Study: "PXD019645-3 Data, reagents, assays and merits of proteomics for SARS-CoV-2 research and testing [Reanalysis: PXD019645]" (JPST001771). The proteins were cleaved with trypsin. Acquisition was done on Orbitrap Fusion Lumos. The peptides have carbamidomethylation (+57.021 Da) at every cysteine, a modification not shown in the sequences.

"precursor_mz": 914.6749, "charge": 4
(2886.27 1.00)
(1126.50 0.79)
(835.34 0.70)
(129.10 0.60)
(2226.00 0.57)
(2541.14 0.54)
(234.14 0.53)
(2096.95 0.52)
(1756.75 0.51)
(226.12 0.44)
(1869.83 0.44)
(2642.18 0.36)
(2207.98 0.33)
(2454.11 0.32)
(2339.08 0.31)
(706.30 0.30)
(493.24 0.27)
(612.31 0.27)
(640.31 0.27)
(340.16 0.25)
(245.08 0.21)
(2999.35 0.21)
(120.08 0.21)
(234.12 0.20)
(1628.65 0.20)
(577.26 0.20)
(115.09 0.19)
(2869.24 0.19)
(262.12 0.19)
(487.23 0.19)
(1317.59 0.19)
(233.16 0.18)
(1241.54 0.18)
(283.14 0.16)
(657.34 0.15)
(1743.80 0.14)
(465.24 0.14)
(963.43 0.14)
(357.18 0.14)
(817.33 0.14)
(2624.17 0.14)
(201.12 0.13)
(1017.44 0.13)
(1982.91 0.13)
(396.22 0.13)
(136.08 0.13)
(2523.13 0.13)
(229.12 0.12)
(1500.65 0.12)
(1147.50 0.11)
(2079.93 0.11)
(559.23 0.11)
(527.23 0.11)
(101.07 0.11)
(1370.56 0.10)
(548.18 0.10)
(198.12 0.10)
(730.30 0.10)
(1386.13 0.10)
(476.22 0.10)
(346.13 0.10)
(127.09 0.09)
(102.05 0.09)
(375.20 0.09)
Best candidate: LGPQNFIDETSDIENLLKEEEDYKEENNDSK - 99%
Explained intensity: 88%
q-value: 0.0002
Peak assignments:
| m/z | ion |
|---|---|
| 101.07 | Q immonium |
| 102.05 | E immonium |
| 120.08 | F immonium |
| 129.10 | y1-H2O |
| 136.08 | Y immonium |
| 198.12 | internal PQ-CO |
| 201.12 | internal ID-CO |
| 226.12 | internal PQ |
| 229.12 | internal ID |
| 234.12 | internal NF-CO |
| 234.14 | y2 |
| 245.08 | internal DE |
| 262.12 | internal NF |
| 283.14 | internal GPQ |
| 340.16 | internal PQN |
| 346.13 | internal DET |
| 357.18 | internal IEN |
| 375.20 | internal NFI |
| 396.22 | b4 |
| 487.23 | internal PQNF |
| 493.24 | b5-NH3 |
| 577.26 | y5 |
| 640.31 | b6-NH3 |
| 657.34 | b6 |
| 706.30 | y6 |
| 817.33 | y7-H2O |
| 835.34 | y7 |
| 963.43 | y8 |
| 1126.50 | y9 |
| 1241.54 | y10 |
| 1317.59 | b12 |
| 1370.56 | y11 |
| 1386.13 | y23++ |
| 1628.65 | y13 |
| 1756.75 | y14 |
| 1869.83 | y15 |
| 1982.91 | y16 |
| 2079.93 | y17-NH3 |
| 2096.95 | y17 |
| 2207.98 | y18-H2O |
| 2226.00 | y18 |
| 2339.08 | y19 |
| 2454.11 | y20 |
| 2523.13 | y21-H2O |
| 2541.14 | y21 |
| 2624.17 | y22-H2O |
| 2642.18 | y22 |
| 2869.24 | y24-NH3 |
| 2886.27 | y24 |
| 2999.35 | y25 |